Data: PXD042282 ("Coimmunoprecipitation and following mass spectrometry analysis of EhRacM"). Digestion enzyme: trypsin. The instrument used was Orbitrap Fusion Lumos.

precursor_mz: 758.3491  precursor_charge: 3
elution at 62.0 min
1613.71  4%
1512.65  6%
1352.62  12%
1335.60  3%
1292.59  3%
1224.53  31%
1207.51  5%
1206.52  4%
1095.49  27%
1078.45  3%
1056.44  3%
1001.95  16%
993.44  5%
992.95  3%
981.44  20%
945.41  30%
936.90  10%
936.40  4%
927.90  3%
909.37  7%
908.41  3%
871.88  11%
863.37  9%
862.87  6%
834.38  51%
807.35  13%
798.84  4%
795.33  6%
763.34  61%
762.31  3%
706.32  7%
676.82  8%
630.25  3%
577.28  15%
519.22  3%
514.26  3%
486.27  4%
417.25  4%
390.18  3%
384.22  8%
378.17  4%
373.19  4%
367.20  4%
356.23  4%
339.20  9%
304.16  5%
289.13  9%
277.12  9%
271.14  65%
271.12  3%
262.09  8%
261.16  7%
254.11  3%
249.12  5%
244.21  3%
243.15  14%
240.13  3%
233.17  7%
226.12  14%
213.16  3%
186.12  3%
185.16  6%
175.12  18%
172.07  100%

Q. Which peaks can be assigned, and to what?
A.
175.12: y1 +R
304.16: y2 +E
417.25: y3 +L
577.28: y4 +C(+57.02)
706.32: y5 +E
763.34: y6 +G
834.38: y7 +A
981.44: y8 +F
1095.49: y9 +N
1224.53: y10 +E
1352.62: y11 +K
676.82: y11 2+
1512.65: y12 +C(+57.02)
1613.71: y13 +T
807.35: y13 2+
871.88: y14 2+ +E
945.41: y15 2+ +F
1001.95: y16 2+ +L
172.07: b2 +GN
271.14: b3 +V
384.22: b4 +L
1292.59: b11
1078.45: y9-NH3
1206.52: y10-H2O
1207.51: y10-NH3
1335.60: y11-NH3
798.84: y13-NH3 2+
862.87: y14-H2O 2+
863.37: y14-NH3 2+
936.40: y15-H2O 2+
936.90: y15-NH3 2+
992.95: y16-H2O 2+
993.44: y16-NH3 2+
254.11: b3-NH3
367.20: b4-NH3
514.26: b5-NH3
243.15: a3
356.23: a4
185.16: int. VL-CO
213.16: int. VL
233.17: int. LF-CO
249.12: int. FE-CO
261.16: int. LF
262.09: int. TC(+57.02)
277.12: int. FE
289.13: int. C(+57.02)K
378.17: int. FET
390.18: int. TC(+57.02)K
519.22: int. ETC(+57.02)K

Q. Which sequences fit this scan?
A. GNVLFETC(+57.02)KENFAGEC(+57.02)LER - almost certain

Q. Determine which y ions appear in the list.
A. y1, y2, y3, y4, y5, y6, y7, y8, y9, y10, y11, y12, y13, y14, y15 and y16.

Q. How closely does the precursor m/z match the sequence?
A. Referenced to the computed m/z of 758.3490, the error is +0.1 ppm.

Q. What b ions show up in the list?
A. b2, b3, b4 and b11.